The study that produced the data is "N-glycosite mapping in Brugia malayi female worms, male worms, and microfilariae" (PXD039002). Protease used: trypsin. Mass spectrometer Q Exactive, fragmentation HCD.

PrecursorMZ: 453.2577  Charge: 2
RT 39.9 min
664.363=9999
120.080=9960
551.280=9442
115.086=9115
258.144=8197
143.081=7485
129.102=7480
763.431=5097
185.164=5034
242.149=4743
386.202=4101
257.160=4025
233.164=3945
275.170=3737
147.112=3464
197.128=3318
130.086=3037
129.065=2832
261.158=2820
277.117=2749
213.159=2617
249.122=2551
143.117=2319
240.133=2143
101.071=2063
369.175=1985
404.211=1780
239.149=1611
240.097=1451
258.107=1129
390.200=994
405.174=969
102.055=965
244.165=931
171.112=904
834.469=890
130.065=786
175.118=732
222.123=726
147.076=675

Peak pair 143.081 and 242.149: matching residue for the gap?
The gap is 99.068, which matches valine (V), residue mass 99.068.

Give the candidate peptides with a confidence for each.
#1 AAVLFEQK, probability 0.99

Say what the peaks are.
imm(Q)	101.071
imm(E)	102.055
a2	115.086
imm(F)	120.080
y1-H2O	129.102
y1-NH3	130.086
b2	143.081
internal AV-CO	143.117
y1	147.112
internal AV	171.112
internal VL-CO	185.164
internal VL	213.159
internal LF-CO	233.164
internal EQ-H2O	240.097
b3	242.149
internal FE-CO	249.122
y2-H2O	257.160
internal EQ	258.107
y2-NH3	258.144
internal LF	261.158
y2	275.170
internal FE	277.117
y3-H2O	386.202
internal LFE	390.200
y3	404.211
internal FEQ	405.174
y4	551.280
y5	664.363
y6	763.431
y7	834.469

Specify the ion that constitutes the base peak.
The identity of the m/z 664.363 peak is y5: the last 5 residues (LFEQK), charge 1+.

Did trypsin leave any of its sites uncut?
Count: 0.

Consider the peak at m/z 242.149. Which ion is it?
mz=242.149; ion=b3; description=the first 3 residues (AAV), charge 1+

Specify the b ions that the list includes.
b2 and b3.